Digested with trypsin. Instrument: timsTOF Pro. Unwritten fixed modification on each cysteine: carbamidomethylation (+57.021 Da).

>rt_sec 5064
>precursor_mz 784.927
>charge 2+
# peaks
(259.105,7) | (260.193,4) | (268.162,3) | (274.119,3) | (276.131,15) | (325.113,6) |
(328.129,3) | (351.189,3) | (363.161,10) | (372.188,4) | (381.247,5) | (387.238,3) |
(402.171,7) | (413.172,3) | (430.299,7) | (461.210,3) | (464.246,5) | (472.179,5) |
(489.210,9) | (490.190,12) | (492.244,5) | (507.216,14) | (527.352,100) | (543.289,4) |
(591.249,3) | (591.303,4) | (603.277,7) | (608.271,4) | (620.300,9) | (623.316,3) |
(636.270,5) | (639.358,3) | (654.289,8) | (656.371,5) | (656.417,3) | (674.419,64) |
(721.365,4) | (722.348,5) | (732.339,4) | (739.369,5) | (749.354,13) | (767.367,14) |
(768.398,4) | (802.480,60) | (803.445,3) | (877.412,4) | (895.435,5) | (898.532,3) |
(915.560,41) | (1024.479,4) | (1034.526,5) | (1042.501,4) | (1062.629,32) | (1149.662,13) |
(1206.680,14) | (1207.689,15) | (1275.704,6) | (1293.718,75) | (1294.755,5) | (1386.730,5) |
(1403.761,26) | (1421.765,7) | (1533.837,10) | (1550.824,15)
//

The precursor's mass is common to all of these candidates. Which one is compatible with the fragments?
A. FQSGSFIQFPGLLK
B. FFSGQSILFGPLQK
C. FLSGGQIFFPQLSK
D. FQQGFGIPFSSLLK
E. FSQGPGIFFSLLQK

A, that is, FQSGSFIQFPGLLK. Tally of matched b and y ions: 18 for A, 5 for B, 1 for C, 6 for D and 4 for E.

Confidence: very strong, 99%
Annotated peaks:
y_5: 527.352
y_12: 1293.718
y_6: 674.419
y_7: 802.480
y_8: 915.560
y_9: 1062.629
y_13-H2O: 1403.761
y_11 isotope: 1207.689
b_2: 276.131
b_7: 767.367
y_11: 1206.680
b_5: 507.216
b_7-H2O: 749.354
y_10: 1149.662
b_5-NH3: 490.190
b_3: 363.161
b_5-H2O: 489.210
b_6: 654.289
y_13: 1421.765
y_4: 430.299
b_4-H2O: 402.171
b_2-NH3: 259.105
y_12-H2O: 1275.704
internal-PGLL: 381.247
b_6-H2O: 636.270
a_7: 739.369
b_8: 895.435
b_9-H2O: 1024.479
y_2: 260.193
b_8-H2O: 877.412
b_9: 1042.501
internal-PGL: 268.162
y_8-NH3: 898.532